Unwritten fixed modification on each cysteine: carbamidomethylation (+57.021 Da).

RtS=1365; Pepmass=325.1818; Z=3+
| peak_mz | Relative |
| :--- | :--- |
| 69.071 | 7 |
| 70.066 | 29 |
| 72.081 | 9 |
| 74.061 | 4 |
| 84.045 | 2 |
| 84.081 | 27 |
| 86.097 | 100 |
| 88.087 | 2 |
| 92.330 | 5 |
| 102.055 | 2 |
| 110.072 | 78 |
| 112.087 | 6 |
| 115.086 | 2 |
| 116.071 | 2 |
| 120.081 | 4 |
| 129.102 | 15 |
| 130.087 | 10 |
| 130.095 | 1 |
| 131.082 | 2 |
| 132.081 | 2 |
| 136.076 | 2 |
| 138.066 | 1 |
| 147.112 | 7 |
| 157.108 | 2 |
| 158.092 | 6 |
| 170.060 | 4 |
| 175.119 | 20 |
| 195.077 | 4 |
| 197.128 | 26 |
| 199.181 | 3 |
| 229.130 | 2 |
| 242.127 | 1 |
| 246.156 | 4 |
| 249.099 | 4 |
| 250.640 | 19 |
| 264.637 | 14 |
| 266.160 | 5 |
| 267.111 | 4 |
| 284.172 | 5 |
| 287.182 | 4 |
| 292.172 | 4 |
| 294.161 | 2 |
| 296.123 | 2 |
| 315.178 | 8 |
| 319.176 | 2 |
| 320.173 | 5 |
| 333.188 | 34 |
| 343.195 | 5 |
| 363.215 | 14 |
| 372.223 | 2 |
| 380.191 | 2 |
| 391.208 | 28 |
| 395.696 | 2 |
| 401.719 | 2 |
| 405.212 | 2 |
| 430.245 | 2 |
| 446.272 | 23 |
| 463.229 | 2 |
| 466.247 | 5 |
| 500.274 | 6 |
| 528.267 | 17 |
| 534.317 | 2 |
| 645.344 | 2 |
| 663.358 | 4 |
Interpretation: RYAHLSAR (secure, 99%)
Modifications: none
Mass error: -1.8 ppm
Matched intensity: 60%
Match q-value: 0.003
Taxon: Mus musculus
Order taken from the database: R1-Y2
Peaks accounted for: imm(L/I) = 86.097, imm(H) = 110.072, y3 = 333.188, b3 = 391.208, y4 = 446.272, y1 = 175.119, b4 = 528.267, a3 = 363.215, b4 2+ = 264.637, y3-H2O = 315.178, a4 = 500.274, y1-NH3 = 158.092, imm(R-NH3) = 112.087, b2 = 320.173, y5 2+ = 292.172, y2 = 246.156, y2-NH3 = 229.130, precursor-H2O 3+ = 319.176, imm(Y) = 136.076, y1-H2O = 157.108

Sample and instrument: Source organism: Mus musculus. Ten commonly used mouse syngeneic tumor models were characterised by proteomics, alongside genomics and transcriptomics, to compare them with human tumors for immuno-oncology model selection. Cells grown in vitro and tumors grown in immunocompetent strain-matched mice were split into membrane-enriched and soluble fractions. These runs are membrane fractions, one per model. Sample details: strain: 4T1; tumor type: breast cancer; extract: membrane-enriched fraction. Protease: trypsin. Spectra were recorded on Q Exactive using HCD fragmentation.